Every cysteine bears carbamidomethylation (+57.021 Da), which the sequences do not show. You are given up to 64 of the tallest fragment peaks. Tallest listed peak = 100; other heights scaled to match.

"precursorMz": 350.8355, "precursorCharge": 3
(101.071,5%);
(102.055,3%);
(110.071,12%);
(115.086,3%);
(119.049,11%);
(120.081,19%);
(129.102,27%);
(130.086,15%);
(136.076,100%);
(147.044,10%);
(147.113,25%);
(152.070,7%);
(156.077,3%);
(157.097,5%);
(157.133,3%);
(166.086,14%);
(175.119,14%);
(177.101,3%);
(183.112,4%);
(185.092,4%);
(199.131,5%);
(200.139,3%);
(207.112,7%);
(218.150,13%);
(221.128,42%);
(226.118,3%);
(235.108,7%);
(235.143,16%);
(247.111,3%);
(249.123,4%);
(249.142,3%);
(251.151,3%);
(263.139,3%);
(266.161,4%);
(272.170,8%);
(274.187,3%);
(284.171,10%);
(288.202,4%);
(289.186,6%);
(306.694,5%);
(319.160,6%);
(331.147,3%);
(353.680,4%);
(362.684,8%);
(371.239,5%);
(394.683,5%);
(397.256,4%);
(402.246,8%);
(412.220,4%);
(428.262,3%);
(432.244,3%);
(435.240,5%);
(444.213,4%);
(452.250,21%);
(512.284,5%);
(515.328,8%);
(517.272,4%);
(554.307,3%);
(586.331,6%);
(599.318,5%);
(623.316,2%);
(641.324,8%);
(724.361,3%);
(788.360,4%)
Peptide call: YVM[Oxidation]EDLHK (confidence 99%)
PTMs: oxidation on M3
Calculated monoisotopic mass: 1049.4852 Da
Backbone bonds with an ion: 7 of 7
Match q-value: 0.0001
Measured neutral mass: 1049.485 Da
Order taken from the database: none
Annotated peaks:
102.055: imm. E
110.071: imm. H
129.102: y1-H2O
130.086: y1-NH3
136.076: imm. Y
147.113: y1
199.131: y3(2+)
235.143: a2
263.139: b2
266.161: y2-H2O
284.171: y2
362.684: y6-CH4SO(2+)
394.683: y6(2+)
397.256: y3
412.220: y7-CH4SO(2+)
444.213: y7(2+)
512.284: y4
623.316: y5-H2O
641.324: y5
724.361: y6-CH4SO
788.360: y6

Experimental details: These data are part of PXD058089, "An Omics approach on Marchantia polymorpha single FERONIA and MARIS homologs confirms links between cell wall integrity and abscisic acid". Organism(s): Marchantia polymorpha. Sample conditions: run type: fraction series; material: thallus with rhizoids; pooled conditions: Tak-1, Tak-2, Mpfer-1, Mpmri-1; extract: strong cation exchange fractionation; fraction: SCX fraction 7. Protease: trypsin. Acquired on Q Exactive Plus with HCD.